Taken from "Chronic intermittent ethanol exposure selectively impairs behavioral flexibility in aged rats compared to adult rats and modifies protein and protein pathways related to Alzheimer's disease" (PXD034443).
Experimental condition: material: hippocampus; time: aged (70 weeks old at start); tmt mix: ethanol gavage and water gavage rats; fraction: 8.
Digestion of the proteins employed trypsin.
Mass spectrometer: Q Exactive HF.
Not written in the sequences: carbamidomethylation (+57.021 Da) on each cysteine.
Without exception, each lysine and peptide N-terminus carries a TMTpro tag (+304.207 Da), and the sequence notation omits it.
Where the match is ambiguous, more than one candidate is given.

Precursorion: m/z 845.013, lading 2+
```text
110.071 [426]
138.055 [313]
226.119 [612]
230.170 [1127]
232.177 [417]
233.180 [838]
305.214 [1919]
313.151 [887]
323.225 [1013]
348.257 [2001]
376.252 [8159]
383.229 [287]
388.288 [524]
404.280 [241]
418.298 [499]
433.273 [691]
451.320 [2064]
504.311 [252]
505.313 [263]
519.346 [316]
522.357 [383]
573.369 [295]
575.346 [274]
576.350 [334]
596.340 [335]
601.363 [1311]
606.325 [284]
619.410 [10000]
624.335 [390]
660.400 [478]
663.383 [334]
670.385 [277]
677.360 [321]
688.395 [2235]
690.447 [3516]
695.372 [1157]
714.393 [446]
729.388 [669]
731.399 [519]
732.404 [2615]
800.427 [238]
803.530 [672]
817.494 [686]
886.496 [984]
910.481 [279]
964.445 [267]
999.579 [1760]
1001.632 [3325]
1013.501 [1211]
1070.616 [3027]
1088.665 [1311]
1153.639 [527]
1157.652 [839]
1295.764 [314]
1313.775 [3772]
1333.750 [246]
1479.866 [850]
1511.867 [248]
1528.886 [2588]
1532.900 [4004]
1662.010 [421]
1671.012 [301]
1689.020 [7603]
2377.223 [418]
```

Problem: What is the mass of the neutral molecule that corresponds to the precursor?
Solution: That works out to 1688.011 Da: (m/z − 1.00728) × 2.

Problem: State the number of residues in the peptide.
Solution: 11 residues long.

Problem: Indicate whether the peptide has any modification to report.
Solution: No, there is none to report.

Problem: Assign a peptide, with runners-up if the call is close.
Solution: APQSPTLAPAK - 0.99

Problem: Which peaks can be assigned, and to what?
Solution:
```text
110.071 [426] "?"
138.055 [313] "?"
226.119 [612] "int(PQ)"
230.170 [1127] "?"
232.177 [417] "?"
233.180 [838] "?"
305.214 [1919] "tag ion"
313.151 [887] "int(PQS)"
323.225 [1013] "?"
348.257 [2001] "a1"
376.252 [8159] "b1"
383.229 [287] "int(PTLA)"
388.288 [524] "?"
404.280 [241] "?"
418.298 [499] "?"
433.273 [691] "?"
451.320 [2064] "y1"
504.311 [252] "?"
505.313 [263] "?"
519.346 [316] "?"
522.357 [383] "y2"
573.369 [295] "a3"
575.346 [274] "?"
576.350 [334] "?"
596.340 [335] "?"
601.363 [1311] "b3"
606.325 [284] "?"
619.410 [10000] "y3"
624.335 [390] "int(PQSPTL)"
660.400 [478] "a4"
663.383 [334] "?"
670.385 [277] "b4-H2O"
677.360 [321] "?"
688.395 [2235] "b4"
690.447 [3516] "y4"
695.372 [1157] "?"
714.393 [446] "?"
729.388 [669] "?"
731.399 [519] "?"
732.404 [2615] "?"
800.427 [238] "?"
803.530 [672] "y5"
817.494 [686] "?"
886.496 [984] "b6"
910.481 [279] "?"
964.445 [267] "?"
999.579 [1760] "b7"
1001.632 [3325] "y7"
1013.501 [1211] "?"
1070.616 [3027] "b8"
1088.665 [1311] "y8"
1153.639 [527] "?"
1157.652 [839] "?"
1295.764 [314] "y10-H2O"
1313.775 [3772] "y10"
1333.750 [246] "?"
1479.866 [850] "?"
1511.867 [248] "?"
1528.886 [2588] "?"
1532.900 [4004] "?"
1662.010 [421] "?"
1671.012 [301] "?"
1689.020 [7603] "p"
2377.223 [418] "?"
```

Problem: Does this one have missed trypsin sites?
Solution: Count: 0.